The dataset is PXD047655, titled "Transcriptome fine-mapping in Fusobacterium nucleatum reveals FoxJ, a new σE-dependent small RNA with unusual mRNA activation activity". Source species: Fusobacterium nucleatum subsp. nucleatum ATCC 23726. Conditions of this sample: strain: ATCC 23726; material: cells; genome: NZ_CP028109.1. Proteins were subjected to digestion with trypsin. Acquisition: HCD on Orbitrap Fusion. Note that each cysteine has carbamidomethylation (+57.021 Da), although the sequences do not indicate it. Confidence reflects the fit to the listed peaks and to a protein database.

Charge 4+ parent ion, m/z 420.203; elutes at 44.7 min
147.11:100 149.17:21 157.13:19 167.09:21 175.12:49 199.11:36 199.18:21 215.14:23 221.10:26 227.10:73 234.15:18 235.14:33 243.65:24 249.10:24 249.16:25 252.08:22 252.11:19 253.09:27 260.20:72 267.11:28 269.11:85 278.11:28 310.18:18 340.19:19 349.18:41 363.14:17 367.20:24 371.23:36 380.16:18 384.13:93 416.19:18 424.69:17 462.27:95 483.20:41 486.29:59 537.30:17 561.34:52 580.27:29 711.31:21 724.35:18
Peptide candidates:
- MHDVVEHNETPELK	0.99
Mods: none
Monoisotopic mass: 1676.7828 Da
Protein match: Large ribosomal subunit protein uL30 (rpmD, Q8RIH4)
Position in protein: 31-44
Observed mass: 1676.783 Da
Residues the ladder does not order: M1-H2, V5-E6, N8-T10, P11-E12
Peak labels:
147.11 100 y1
149.17 21 ?
157.13 19 ?
167.09 21 ?
175.12 49 ?
199.11 36 ?
199.18 21 ?
215.14 23 ?
221.10 26 ?
227.10 73 ?
234.15 18 ?
235.14 33 ?
243.65 24 y4 2+
249.10 24 ?
249.16 25 ?
252.08 22 ?
252.11 19 ?
253.09 27 ?
260.20 72 y2
267.11 28 ?
269.11 85 b2
278.11 28 ?
310.18 18 ?
340.19 19 internal PEL
349.18 41 ?
363.14 17 ?
367.20 24 ?
371.23 36 y3-H2O
380.16 18 ?
384.13 93 b3
416.19 18 ?
424.69 17 b7 2+
462.27 95 ?
483.20 41 b4
486.29 59 y4
537.30 17 ?
561.34 52 ?
580.27 29 ?
711.31 21 b6
724.35 18 ?